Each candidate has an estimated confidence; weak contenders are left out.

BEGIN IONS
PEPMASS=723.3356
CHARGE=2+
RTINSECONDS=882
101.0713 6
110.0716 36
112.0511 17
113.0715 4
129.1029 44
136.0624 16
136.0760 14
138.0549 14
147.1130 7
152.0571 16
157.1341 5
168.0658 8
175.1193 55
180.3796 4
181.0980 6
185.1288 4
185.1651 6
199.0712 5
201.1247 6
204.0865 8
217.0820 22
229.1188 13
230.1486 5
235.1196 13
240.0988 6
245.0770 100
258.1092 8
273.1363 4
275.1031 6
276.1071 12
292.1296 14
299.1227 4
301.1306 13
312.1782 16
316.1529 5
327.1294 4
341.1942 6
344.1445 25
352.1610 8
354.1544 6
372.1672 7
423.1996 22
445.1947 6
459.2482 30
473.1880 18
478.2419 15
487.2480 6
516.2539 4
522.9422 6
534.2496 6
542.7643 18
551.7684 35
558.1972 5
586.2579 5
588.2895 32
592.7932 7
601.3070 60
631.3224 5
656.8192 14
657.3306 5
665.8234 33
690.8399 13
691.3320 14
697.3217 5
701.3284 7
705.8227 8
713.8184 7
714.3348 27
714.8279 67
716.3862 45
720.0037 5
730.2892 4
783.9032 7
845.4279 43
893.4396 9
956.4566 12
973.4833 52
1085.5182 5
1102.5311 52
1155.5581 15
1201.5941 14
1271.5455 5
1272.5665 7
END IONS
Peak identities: y1 +R = 175.1193 | y2 +H = 312.1782 | y3 +F = 459.2482 | y4 +E = 588.2895 | y5 +K = 716.3862 | y6 +E = 845.4279 | y7 +Q = 973.4833 | y7^2 = 487.2480 | y8 +E = 1102.5311 | y8^2 = 551.7684 | y9 +V = 1201.5941 | y9^2 = 601.3070 | y10^2 +E = 665.8234 | b2 +N[+0.9840]E = 245.0770 | b3 +V = 344.1445 | b4 +E = 473.1880 | b6 +QE = 730.2892 | b10 = 1271.5455 | y7-17 = 956.4566 | y7-18^2 = 478.2419 | y8-18^2 = 542.7643 | y9-17^2 = 592.7932 | y10-18^2 = 656.8192 | a2 = 217.0820 | a3 = 316.1529 | a4 = 445.1947 | precursor-18^2 = 714.3348 | precursor-17^2 = 714.8279 | internal-EV-28 = 201.1247 | internal-EV = 229.1188 | internal-EQ-18 = 240.0988 | internal-EQ = 258.1092 | internal-EKEF = 534.2496 | immonium Q = 101.0713 | immonium H = 110.0716 | y10-18^2 13C = 657.3306 | b10 13C = 1272.5665
Best hit: N[+0.9840]EVEQEKEFHR 99%
Calculated mass: 1444.6583 Da; Mass error: -1.1 ppm; Matched intensity: 68%; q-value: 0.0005; Protein match: Pyridoxine 5'-phosphate synthase (pdxJ, Q7N1X8); Location: 164-174; Organism: Photorhabdus laumondii; Residues whose order the peaks leave open: none

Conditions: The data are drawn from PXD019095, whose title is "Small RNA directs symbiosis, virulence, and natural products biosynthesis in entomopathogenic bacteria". The sample originates from Photorhabdus laumondii. Cleaved with trypsin. Instrument used: Q Exactive.